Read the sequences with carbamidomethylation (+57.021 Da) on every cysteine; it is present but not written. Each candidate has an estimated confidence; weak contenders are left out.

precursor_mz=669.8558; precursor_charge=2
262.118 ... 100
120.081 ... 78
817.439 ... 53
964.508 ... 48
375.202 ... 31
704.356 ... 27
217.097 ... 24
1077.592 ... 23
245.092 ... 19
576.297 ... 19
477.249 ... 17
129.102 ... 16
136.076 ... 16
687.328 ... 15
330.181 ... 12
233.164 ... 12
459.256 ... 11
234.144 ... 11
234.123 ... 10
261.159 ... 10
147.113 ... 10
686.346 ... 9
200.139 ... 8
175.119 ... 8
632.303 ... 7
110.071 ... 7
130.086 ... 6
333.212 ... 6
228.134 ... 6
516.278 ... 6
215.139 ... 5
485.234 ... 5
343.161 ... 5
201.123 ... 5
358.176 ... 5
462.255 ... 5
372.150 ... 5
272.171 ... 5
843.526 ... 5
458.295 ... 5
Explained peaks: 147.11 y1 +K, 234.14 y2 +S, 333.21 y3 +V, 462.26 y4 +E, 576.30 y5 +N, 704.36 y6 +Q, 817.44 y7 +I, 964.51 y8 +F, 1077.59 y9 +L, 262.12 b2 +FN, 375.20 b3 +L, 129.10 y1-H2O, 130.09 y1-NH3, 686.35 y6-H2O, 687.33 y6-NH3, 245.09 b2-NH3, 358.18 b3-NH3, 234.12 a2, 200.14 internal NL-CO, 228.13 internal NL, 233.16 internal LF-CO, 261.16 internal LF, 343.16 internal NEV, 372.15 internal QNE, 485.23 internal IQNE, 120.08 immonium F
Proposed peptides:
* FNLFIQNEVSK, near certain
Formula: C62H95N15O18
Theoretical neutral mass: 1337.6980 Da
Explained intensity: 80%
Cleavages seen: 9 of 10

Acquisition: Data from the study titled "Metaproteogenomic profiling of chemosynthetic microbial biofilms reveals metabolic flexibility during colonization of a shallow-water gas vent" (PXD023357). Recorded for this sample: organism: microbial mat metagenome (Epsilon- and Gammaproteobacteria); material: filamentous microbial biofilm; setting: shallow-water marine gas vent, about 3 m depth; extract: total protein, Laemmli buffer and urea, in-gel trypsin digest; method: label-free nanoLC-MS/MS, C18, Q Exactive HF, data-dependent acquisition. Peptides were generated by digestion with trypsin.